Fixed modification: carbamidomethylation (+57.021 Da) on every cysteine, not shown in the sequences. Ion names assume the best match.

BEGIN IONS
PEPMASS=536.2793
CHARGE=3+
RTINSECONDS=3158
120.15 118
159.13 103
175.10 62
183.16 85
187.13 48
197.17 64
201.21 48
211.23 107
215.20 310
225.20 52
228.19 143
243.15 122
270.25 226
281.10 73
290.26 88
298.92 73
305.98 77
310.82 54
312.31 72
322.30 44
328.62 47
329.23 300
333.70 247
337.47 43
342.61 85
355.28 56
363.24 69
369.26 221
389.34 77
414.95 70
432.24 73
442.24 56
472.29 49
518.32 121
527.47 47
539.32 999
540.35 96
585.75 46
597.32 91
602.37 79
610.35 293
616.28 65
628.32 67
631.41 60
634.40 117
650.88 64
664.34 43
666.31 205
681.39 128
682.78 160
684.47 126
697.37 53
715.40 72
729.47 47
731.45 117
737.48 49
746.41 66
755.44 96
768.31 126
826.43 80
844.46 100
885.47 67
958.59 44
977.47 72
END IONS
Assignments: y1 = 175.10, y3 = 329.23, y4 = 442.24, y5 = 539.32, y5++ = 270.25, y6 = 610.35, y7 = 681.39, y8 = 768.31, y12++ = 585.75, y13++ = 634.40, y14++ = 682.78, b2 = 243.15, b2-H2O = 225.20, a2 = 215.20, y5 isotope = 540.35
ID: ELPPPASM[+15.9949]SAAPLPGR [0.99]
Precursor mass error: -1.5 ppm
Bond coverage: 10 of 15
Measured neutral mass: 1605.816 Da

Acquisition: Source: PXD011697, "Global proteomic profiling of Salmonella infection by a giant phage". Sample conditions: organism: Salmonella enterica serovar Typhimurium; material: cells; medium: M9CA medium with glucose. Protease for the digest: trypsin. Analysis was carried out on Orbitrap Fusion Lumos. Low-resolution MS/MS; allow 0.5 m/z on fragment masses.